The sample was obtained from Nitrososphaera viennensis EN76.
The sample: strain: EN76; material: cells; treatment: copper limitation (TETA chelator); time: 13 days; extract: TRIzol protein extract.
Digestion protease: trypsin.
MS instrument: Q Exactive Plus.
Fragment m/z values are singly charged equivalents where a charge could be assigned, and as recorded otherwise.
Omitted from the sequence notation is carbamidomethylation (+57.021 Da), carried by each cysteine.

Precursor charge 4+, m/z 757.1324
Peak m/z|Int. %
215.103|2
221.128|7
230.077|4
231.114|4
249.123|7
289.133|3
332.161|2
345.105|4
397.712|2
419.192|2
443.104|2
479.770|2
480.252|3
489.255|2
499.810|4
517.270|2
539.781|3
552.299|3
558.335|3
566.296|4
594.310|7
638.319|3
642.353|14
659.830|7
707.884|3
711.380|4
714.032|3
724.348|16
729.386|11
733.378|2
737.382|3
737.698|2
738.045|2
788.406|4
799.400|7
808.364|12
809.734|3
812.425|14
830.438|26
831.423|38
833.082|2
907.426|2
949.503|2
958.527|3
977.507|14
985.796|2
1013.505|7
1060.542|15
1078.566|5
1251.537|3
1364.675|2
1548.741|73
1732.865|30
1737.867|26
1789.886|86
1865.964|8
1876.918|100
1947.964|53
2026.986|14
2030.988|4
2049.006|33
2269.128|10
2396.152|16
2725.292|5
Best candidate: AVRDTVSTFTASGAITEMAEASRDAAVAAR
Estimated confidence: high
Calculated mass: 3024.4935 Da
Bonds covered: 14 of 29
Taxon: Nitrososphaera viennensis
Precursor neutral mass: 3024.500 Da
Residues whose order the peaks leave open: A1-V6, A19-D24, A25-R30
Fragment ions:
558.335  y6
594.310  y12++
659.830  y13++
724.348  y14++
1548.741  y15
831.423  y16++
1732.865  y17
1789.886  y18
1876.918  y19
1947.964  y20
2049.006  y21
642.353  b6
729.386  b7
830.438  b8
977.507  b9
489.255  b9++
539.781  b10++
1364.675  b14
2030.988  y21-H2O
711.380  b7-H2O
812.425  b8-H2O
480.252  b9-H2O++
1060.542  b10-H2O
566.296  b11-H2O++
638.319  b13-H2O++
221.128  TF-CO internal
231.114  TF-H2O internal
249.123  TF internal